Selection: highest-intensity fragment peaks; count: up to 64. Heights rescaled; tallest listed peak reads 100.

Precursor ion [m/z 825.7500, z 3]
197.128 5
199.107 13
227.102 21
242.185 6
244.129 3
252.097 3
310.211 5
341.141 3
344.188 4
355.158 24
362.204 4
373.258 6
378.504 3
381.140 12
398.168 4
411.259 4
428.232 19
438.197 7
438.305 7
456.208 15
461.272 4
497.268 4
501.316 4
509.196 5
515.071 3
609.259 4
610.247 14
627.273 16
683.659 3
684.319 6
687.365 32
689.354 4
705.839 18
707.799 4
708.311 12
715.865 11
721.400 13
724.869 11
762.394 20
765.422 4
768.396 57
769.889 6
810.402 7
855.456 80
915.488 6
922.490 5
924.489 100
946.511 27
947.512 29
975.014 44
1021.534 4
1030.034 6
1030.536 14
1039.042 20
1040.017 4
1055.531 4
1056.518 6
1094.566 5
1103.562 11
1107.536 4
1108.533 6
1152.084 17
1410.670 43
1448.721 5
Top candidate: GNPEQTPVLKPEEEAPAPEVGASK selected as M+1
Posterior probability: 0.90
Mods: none
Formula: C107H172N28O39
Calculated monoisotopic mass: 2473.2336 Da
Matched intensity: 76%
Backbone bonds with an ion: 12 of 23
From protein: Vitronectin (VTN, P04004)
Residues: 108-131
Residues whose order the peaks leave open: G1-N2, P7-L9, P11-E13, E14-A15, P16-A17, P18-E19, G21-K24
Ion assignments:
y18++ 924.489
y9 855.456
y22+++ 768.396
y19++ 975.014
y14 1410.670
y7 687.365
internal-PEQ 355.158
internal-PE 227.102
y20++ 1039.042
y9++ 428.232
y14++ 705.839
y22++ 1152.084
b6 627.273
internal-PEQT 456.208
y20-NH3++ 1030.536
b6-NH3 610.247
internal-TP 199.107
b4-NH3 381.140
y21++ 1103.562
internal-PVLK 438.305
b15++ 810.402
y15++ 769.889
y20-H2O++ 1030.034
y18-H2O++ 915.488
internal-LK 242.185
internal-PV 197.128
y21-H2O++ 1094.566
b5-NH3 509.196
internal-PVL 310.211
y5 461.272
y4 362.204
y11 1055.531
y7++ 344.188
internal-TPVL 411.259
b4 398.168
b6-H2O 609.259
b3-NH3 252.097

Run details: The sample derives from Homo sapiens. Sample details: material: cerebrospinal fluid microvesicles. Protein cleavage by trypsin. The fragmentation method was HCD.